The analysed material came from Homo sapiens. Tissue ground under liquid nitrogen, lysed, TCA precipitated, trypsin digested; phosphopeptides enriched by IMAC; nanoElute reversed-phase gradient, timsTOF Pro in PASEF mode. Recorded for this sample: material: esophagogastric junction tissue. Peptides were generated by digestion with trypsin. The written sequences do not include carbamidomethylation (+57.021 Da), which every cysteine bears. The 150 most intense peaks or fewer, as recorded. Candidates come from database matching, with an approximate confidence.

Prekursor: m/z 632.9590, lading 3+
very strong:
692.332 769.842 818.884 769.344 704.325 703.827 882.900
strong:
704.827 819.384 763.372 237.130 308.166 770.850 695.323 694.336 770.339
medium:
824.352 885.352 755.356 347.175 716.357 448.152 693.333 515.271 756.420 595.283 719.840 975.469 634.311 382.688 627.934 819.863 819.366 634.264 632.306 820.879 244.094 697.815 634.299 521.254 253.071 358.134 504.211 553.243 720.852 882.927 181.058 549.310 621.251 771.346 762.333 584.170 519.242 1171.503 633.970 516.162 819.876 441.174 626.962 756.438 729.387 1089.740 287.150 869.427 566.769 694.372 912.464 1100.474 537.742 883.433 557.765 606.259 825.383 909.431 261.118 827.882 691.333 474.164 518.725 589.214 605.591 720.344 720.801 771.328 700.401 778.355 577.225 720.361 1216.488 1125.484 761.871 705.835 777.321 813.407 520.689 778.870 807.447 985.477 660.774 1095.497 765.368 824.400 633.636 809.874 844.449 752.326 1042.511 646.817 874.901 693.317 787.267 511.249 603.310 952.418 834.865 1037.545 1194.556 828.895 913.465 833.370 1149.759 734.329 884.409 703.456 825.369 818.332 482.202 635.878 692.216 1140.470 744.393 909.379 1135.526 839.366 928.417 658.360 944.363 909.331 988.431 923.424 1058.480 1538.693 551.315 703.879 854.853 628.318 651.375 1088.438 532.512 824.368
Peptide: VHAIQCDVRDPDMVQN - 99%
Molecular formula: C77H125N25O27S2; Calculated mass: 1895.8618 Da; Precursor error: -3.5 ppm; Explained intensity: 35%; Cleavages seen: 12 of 15; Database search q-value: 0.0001; Protein's organism: Homo sapiens; Measured neutral mass: 1895.855 Da; Stretches of unproven order: V1-H2, I4-Q5, C6-D7
Peak assignments: 237.130 b_2+; 244.094 y_2-NH3+; 261.118 y_2+; 308.166 b_3+; 549.310 b_5+; 589.214 y_5-NH3+; 606.259 y_5+; 626.962 prec-H2O+++; 691.333 b_6-H2O+; 695.323 b_12-NH3++; 703.827 b_12++; 704.325 b_12++ M+1; 704.827 b_12++ M+2; 769.344 b_13++; 769.842 b_13++ M+1; 770.339 b_13++ M+2; 809.874 b_14-H2O++; 818.332 y_7+; 818.884 b_14++; 819.384 b_14++ M+1; 824.368 b_7+; 882.900 b_15++; 923.424 b_8+; 1171.503 y_10-NH3+; 1194.556 b_10+